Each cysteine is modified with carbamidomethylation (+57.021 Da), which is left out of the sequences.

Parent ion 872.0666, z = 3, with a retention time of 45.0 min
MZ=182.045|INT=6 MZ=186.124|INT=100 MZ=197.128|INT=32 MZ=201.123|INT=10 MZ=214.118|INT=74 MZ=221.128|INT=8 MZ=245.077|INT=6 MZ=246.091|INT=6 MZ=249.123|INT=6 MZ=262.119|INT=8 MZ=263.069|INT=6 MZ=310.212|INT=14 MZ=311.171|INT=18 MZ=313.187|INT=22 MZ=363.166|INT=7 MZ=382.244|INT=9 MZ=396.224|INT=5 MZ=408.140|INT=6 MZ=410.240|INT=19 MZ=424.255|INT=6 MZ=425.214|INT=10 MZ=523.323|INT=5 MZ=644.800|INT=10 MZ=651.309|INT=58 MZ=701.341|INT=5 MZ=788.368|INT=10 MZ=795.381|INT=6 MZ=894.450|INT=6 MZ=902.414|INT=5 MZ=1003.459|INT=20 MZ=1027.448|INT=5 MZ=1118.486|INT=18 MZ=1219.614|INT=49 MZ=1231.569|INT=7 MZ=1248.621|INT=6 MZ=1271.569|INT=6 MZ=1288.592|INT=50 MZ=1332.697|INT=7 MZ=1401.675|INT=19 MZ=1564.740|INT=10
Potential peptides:
  NVVTFNMDEYIGLDTNHPESYR, probability 99%
PTMs: none
Mass error: -1.0 ppm
Protein match: Glucosamine-6-phosphate deaminase (nagB, B6EN78)
Taxon: Aliivibrio salmonicida
Explained peaks: 186.124 a2, 201.123 int VT, 214.118 b2, 221.128 int TF-CO, 245.077 int DE, 246.091 int NM, 249.123 int TF, 262.119 int FN, 313.187 b3, 363.166 int TFN, 396.224 b4-H2O, 408.140 int DEY, 425.214 y3, 644.800 y11^2, 651.309 y5, 701.341 y12^2, 788.368 y6, 902.414 y7, 1003.459 y8, 1027.448 y17^2, 1118.486 y9, 1231.569 y10, 1271.569 y11-NH3, 1288.592 y11, 1401.675 y12, 1564.740 y13
Apparently also in the isolation window: VNPVIPEVVNQVCFK (2+, m/z 871.47): 311.171 b3, 410.240 b4, 523.323 b5, 795.381 y6, 894.450 y7, 1219.614 y10, 1332.697 y11

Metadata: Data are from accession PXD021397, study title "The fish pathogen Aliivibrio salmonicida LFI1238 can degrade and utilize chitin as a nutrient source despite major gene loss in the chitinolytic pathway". The origin of the sample is Aliivibrio salmonicida LFI1238. Recorded for this sample: strain: LFI1238; medium: minimal medium with 1% beta-chitin as sole carbon source; time: mid-exponential phase. The digest was prepared with trypsin. MS2 spectra: HCD, acquired on Q Exactive.